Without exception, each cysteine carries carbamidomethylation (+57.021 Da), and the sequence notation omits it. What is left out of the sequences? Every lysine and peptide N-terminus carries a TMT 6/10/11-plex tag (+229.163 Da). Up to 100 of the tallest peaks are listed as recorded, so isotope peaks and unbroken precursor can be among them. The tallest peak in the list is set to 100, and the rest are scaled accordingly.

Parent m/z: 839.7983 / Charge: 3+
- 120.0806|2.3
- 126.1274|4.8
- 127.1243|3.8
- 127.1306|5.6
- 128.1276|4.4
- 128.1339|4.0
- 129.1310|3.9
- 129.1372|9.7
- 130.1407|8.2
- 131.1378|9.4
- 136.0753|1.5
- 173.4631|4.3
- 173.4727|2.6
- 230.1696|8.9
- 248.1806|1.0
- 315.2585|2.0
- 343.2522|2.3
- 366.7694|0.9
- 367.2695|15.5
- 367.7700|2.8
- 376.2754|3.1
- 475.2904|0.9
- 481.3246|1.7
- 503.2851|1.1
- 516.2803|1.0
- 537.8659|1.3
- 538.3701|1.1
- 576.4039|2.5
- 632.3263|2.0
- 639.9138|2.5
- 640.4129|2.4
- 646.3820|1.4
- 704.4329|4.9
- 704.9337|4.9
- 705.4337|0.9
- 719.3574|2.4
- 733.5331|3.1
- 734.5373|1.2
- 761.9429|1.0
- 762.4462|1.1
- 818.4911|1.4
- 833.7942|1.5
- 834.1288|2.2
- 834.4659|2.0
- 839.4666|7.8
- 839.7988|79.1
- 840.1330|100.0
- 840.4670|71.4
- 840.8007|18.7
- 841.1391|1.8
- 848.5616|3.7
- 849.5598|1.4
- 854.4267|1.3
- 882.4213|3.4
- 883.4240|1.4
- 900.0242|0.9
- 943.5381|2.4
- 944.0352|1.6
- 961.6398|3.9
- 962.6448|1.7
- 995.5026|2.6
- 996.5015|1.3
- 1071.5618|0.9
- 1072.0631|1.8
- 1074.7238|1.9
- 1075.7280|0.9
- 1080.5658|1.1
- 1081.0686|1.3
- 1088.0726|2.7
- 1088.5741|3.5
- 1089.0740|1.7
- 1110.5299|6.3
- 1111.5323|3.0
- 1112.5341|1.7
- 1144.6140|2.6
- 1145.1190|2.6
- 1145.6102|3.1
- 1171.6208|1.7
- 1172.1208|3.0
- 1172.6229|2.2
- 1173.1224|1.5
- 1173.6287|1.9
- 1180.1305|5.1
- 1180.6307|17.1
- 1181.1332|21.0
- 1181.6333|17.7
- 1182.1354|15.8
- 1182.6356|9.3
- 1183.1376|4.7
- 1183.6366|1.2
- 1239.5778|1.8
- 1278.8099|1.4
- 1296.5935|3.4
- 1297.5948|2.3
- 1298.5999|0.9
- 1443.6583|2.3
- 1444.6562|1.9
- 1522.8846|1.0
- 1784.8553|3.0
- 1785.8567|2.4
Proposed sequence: LCESYLDEGFILDKK (prob. 0.99)
Modified residues: only the fixed ones; Precursor error: -2.9 ppm; Matched intensity: 78%; Cleavages seen: 14 of 14; Species: Chaetomium thermophilum; Precursor neutral mass: 2516.373 Da; Order not fixed by the main ion series: none
Fragment annotation: y1 at 376.2754; y2 at 733.5331; y2^2 at 367.2695; y3 at 848.5616; y4 at 961.6398; y4^2 at 481.3246; y5 at 1074.7238; y5^2 at 537.8659; y7 at 1278.8099; y7^2 at 639.9138; y8^2 at 704.4329; y9 at 1522.8846; y9^2 at 761.9429; y10^2 at 818.4911; y11^2 at 900.0242; y12^2 at 943.5381; y14^2 at 1088.0726; b1 at 343.2522; b2 at 503.2851; b3 at 632.3263; b4 at 719.3574; b5 at 882.4213; b6 at 995.5026; b7 at 1110.5299; b8 at 1239.5778; b9 at 1296.5935; b10 at 1443.6583; b13 at 1784.8553; b14^2 at 1071.5618; a1 at 315.2585; a2 at 475.2904; a5 at 854.4267; precursor-18^3 at 833.7942; precursor^3 at 839.7988; Imm-F at 120.0806; Imm-Y at 136.0753; whole tag at 230.1696; tag reporter at 126.1274; tag reporter at 127.1243; tag reporter at 127.1306; tag reporter at 128.1276; tag reporter at 128.1339; tag reporter at 129.1310; tag reporter at 129.1372; tag reporter at 130.1407; tag reporter at 131.1378; y2^2+i at 367.7700; y5^2+i at 538.3701; y7^2+i at 640.4129; y8^2+i at 704.9337; y8^2+2i at 705.4337; y2+i at 734.5373; y9^2+i at 762.4462; precursor-18^3+i at 834.1288; precursor-18^3+2i at 834.4659; precursor^3+i at 840.1330; precursor^3+2i at 840.4670; precursor^3+3i at 840.8007; y3+i at 849.5598; b5+i at 883.4240; y12^2+i at 944.0352; y4+i at 962.6448; b6+i at 996.5015; b14^2+i at 1072.0631; y5+i at 1075.7280; y14^2+i at 1088.5741; y14^2+2i at 1089.0740; b7+i at 1111.5323; b7+2i at 1112.5341; b9+i at 1297.5948; b9+2i at 1298.5999; b10+i at 1444.6562; b13+i at 1785.8567

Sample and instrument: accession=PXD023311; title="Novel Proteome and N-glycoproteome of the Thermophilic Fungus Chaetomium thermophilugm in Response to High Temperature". Material from Thermochaetoides thermophila was analysed. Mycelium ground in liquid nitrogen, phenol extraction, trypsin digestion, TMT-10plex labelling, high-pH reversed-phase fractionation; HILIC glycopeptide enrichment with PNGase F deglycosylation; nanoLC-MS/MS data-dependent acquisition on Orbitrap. Sample conditions: strain: CGMCC 3.17990; material: mycelium; medium: CCM medium; time: 3 days growth; temperature: 30, 50 and 55 °C mixed in one TMT set; fraction: 1. Proteins were digested with trypsin. Spectra from Q Exactive Plus, fragmentation method HCD.